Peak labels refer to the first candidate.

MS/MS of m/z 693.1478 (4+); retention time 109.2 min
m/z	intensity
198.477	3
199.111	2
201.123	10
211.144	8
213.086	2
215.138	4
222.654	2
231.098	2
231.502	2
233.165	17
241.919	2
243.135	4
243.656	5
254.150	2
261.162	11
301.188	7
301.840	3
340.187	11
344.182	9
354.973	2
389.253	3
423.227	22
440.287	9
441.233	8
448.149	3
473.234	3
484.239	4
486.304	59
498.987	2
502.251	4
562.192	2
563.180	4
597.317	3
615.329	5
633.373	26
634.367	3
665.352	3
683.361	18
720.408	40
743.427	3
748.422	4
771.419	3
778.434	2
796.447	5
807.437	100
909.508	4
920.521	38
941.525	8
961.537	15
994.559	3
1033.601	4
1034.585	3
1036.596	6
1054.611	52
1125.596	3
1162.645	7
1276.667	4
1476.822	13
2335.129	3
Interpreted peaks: y3 = 389.253, y4 = 486.304, y4++ = 243.656, y5 = 633.373, y6 = 720.408, y7 = 807.437, y8 = 920.521, y9 = 1033.601, y10 = 1162.645, b2 = 201.123, b5 = 502.251, b6 = 615.329, b7 = 743.427, b9 = 941.525, b10 = 1054.611, b3-H2O = 254.150, b5-H2O = 484.239, b6-H2O = 597.317, b10-H2O = 1036.596, b14-H2O = 1476.822, int. IP = 211.144, int. TE-H2O = 213.086, int. TI = 215.138, int. TE = 231.098, int. EL = 243.135, int. PLE = 340.187, int. TEL = 344.182, int. LKPT = 440.287, int. PLET = 441.233, int. PLETIE = 683.361
Match: LSATELKPTIPLETIELLSSFPTLR
Estimated probability: 99%
Alternative assignments: none close
Elemental formula: C127H213N29O39; Calculated monoisotopic mass: 2768.5575 Da; Intensity explained: 77%; Cleavages seen: 14 of 24; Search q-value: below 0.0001; Organism: Sordaria macrospora; Measured neutral mass: 2768.562 Da

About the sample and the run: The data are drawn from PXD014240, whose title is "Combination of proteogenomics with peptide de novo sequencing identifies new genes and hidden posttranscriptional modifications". Material from Sordaria macrospora was analysed. The peptides result from digestion with trypsin.